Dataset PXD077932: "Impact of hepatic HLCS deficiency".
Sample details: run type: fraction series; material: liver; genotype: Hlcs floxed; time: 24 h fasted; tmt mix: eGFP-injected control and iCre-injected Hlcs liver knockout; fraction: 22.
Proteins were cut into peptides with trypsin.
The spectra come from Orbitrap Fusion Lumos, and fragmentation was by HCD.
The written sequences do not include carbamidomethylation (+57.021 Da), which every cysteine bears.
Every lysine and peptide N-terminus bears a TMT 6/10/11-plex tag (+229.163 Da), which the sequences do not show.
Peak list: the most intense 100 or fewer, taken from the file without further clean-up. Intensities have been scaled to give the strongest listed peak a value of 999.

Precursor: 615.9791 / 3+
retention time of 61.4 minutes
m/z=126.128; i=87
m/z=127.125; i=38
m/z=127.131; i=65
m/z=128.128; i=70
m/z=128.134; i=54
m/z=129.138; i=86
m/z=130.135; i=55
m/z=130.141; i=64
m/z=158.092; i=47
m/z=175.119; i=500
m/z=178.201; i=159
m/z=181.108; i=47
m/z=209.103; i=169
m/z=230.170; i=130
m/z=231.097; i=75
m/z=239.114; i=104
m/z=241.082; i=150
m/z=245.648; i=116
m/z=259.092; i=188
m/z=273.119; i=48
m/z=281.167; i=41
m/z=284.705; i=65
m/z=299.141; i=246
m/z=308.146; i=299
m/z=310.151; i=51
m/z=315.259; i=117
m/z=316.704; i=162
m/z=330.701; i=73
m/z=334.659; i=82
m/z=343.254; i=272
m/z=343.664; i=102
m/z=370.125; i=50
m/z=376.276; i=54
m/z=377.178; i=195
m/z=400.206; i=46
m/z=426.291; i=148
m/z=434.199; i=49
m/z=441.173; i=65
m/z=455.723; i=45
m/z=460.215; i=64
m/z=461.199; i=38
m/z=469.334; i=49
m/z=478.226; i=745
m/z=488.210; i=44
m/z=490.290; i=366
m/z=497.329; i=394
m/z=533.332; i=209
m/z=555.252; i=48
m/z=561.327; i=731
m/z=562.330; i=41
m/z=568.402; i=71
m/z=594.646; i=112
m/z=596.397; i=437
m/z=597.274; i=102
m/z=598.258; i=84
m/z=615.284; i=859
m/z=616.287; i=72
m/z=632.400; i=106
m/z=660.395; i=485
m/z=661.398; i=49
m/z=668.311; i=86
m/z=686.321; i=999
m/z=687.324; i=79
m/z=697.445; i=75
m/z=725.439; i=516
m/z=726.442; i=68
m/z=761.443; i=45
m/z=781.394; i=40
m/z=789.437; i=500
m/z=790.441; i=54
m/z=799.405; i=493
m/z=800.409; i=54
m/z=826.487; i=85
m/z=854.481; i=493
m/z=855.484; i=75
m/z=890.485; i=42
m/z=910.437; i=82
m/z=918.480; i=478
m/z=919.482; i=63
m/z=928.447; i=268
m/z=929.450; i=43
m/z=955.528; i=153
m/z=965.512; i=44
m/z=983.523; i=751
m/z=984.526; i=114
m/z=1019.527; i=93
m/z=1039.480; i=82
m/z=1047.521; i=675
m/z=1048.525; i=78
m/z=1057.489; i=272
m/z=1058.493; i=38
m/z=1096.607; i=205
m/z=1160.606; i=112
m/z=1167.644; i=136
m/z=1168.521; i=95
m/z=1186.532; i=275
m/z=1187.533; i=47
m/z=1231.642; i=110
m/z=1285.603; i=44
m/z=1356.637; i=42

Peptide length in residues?
14 residues in total.

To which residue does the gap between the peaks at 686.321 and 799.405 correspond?
The spacing of 113.084 matches leucine or isoleucine (L/I), whose residue mass is 113.084.

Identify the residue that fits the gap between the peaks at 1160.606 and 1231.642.
Measured gap 71.036 versus residue mass 71.037: a match to alanine (A).

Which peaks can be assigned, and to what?
| m/z | ion |
|---|---|
| 126.13 | reporter ion |
| 127.13 | reporter ion |
| 127.13 | reporter ion |
| 128.13 | reporter ion |
| 128.13 | reporter ion |
| 129.14 | reporter ion |
| 130.14 | reporter ion |
| 130.14 | reporter ion |
| 158.09 | y1-NH3 |
| 175.12 | y1 |
| 181.11 | int. AH-CO |
| 209.10 | int. AH |
| 230.17 | whole tag |
| 231.10 | int. EE-CO |
| 239.11 | int. HT |
| 241.08 | int. EE-H2O |
| 259.09 | int. EE |
| 273.12 | y2-NH3 |
| 299.14 | y5-H2O++ |
| 308.15 | y5++ |
| 310.15 | int. AHT |
| 315.26 | a1 |
| 334.66 | y6-H2O++ |
| 343.25 | b1 |
| 343.66 | y6++ |
| 377.18 | y3 |
| 400.21 | y7++ |
| 426.29 | b2-CH4SO |
| 441.17 | int. HTSD |
| 455.72 | y8-H2O++ |
| 460.22 | y4-H2O |
| 461.20 | y4-NH3 |
| 478.23 | y4 |
| 490.29 | b2 |
| 497.33 | b3-CH4SO |
| 533.33 | a3 |
| 561.33 | b3 |
| 562.33 | b3 isotope |
| 594.65 | precursor-CH4SO+++ |
| 596.40 | b4-CH4SO |
| 597.27 | y5-H2O |
| 598.26 | y5-NH3 |
| 632.40 | a4 |
| 660.40 | b4 |
| 661.40 | b4 isotope |
| 668.31 | y6-H2O |
| 686.32 | y6 |
| 687.32 | y6 isotope |
| 725.44 | b5-CH4SO |
| 726.44 | b5-CH4SO isotope |
| 761.44 | a5 |
| 781.39 | y7-H2O |
| 789.44 | b5 |
| 790.44 | b5 isotope |
| 799.41 | y7 |
| 800.41 | y7 isotope |
| 854.48 | b6-CH4SO |
| 855.48 | b6-CH4SO isotope |
| 890.49 | a6 |
| 910.44 | y8-H2O |
| 918.48 | b6 |
| 919.48 | b6 isotope |
| 928.45 | y8 |
| 929.45 | y8 isotope |
| 983.52 | b7-CH4SO |
| 984.53 | b7-CH4SO isotope |
| 1019.53 | a7 |
| 1039.48 | y9-H2O |
| 1047.52 | b7 |
| 1048.53 | b7 isotope |
| 1057.49 | y9 |
| 1058.49 | y9 isotope |
| 1096.61 | b8-CH4SO |
| 1160.61 | b8 |
| 1167.64 | b9-CH4SO |
| 1168.52 | y10-H2O |
| 1186.53 | y10 |
| 1187.53 | y10 isotope |
| 1231.64 | b9 |
| 1285.60 | y11 |
| 1356.64 | y12 |

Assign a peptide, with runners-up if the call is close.
LM(+15.99)AVEEELAHTSDR
ID confidence: 0.99
Lower-ranked matches: none found

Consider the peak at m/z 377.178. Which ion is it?
The annotation at m/z 377.178 is y3, which stands for the last 3 residues (SDR), charge 1+.

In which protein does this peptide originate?
Small leucine-rich protein 1 (Smlr1, J3QMJ4), residues 40 to 53.

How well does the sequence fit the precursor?
From the calculated m/z, 615.9786, an error of +0.7 ppm follows.